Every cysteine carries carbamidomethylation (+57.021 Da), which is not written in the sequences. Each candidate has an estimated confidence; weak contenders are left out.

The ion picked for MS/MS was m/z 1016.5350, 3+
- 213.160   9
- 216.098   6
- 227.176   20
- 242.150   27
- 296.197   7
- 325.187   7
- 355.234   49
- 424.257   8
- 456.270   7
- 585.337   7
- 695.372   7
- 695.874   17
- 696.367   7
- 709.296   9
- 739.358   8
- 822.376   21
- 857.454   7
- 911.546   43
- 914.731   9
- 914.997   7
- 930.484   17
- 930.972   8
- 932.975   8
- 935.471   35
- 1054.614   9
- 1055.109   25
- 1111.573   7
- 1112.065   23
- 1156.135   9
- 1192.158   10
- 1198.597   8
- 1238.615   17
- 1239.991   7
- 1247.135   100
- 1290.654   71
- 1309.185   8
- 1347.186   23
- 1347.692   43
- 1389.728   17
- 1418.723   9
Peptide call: LLQISPSSGTTVTSVVGFSCDGLRPEAIR
Match confidence: probable, 90%
Formula: C131H219N37O44S
Calculated mass: 3046.5757 Da
Precursor error: +2.4 ppm
Explained intensity: 58%
Bonds covered: 9 of 28
Peak labels:
227.176: b2
242.150: int. LQ
355.234: b3
456.270: y8(2+)
585.337: y5
739.358: y13(2+)
911.546: y8
1111.573: y21(2+)
1198.597: y23(2+)
1238.615: y24-NH3(2+)
1247.135: y24(2+)
1290.654: y25(2+)
1347.186: y26(2+)
1347.692: y26(2+) iso1

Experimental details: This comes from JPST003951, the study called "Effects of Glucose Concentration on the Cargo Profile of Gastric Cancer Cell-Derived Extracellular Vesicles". The sample analysed here came from Mus musculus. The study asks how glucose availability shapes the cargo of extracellular vesicles released by gastric cancer cells. GAN-KP mouse gastric cancer cells were cultured in normal glucose, high glucose or long-term high glucose (a model of chronic diabetes), and EVs from the conditioned media were profiled by proteomics and transcriptomics. Recorded for this sample: strain: GAN-KP gastric cancer cells; material: extracellular vesicles from conditioned medium. Protease: trypsin. Data acquired on Q Exactive.